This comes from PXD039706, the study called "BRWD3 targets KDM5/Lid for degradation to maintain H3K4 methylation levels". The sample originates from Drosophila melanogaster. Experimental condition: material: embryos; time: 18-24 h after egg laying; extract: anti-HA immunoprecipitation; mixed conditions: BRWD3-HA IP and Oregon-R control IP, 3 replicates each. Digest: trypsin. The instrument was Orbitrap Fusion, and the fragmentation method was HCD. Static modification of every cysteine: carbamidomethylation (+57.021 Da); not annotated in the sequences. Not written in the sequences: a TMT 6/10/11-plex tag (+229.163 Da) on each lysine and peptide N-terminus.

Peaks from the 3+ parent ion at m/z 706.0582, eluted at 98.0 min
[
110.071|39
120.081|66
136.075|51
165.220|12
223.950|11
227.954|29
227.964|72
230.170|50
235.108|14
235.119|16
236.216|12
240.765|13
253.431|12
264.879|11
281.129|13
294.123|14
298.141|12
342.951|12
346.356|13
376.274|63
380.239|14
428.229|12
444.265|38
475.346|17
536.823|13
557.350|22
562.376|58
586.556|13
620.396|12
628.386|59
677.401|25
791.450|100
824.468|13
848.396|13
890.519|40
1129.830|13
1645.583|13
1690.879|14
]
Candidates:
1) VDIAYVIDSSFDSVK (99%)
Formula: C91[13C]8H156N18[15N]2O30; Calculated monoisotopic mass: 2115.1505 Da; Mass error: +1.1 ppm; Explained intensity: 60%; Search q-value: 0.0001; Protein match: Apolipophorins (apolpp, Q9V496); Residues: 1814-1828; Protein's organism: Drosophila melanogaster; Precursor neutral mass: 2115.153 Da
Explained peaks: b5 = 791.450 | F immonium = 120.081 | y1 = 376.274 | b4 = 628.386 | y3 = 562.376 | Y immonium = 136.075 | tag ion = 230.170 | b6 = 890.519 | b2 = 444.265 | y4 = 677.401 | b3 = 557.350 | y2 = 475.346 | int. AY = 235.108 | y5 = 824.468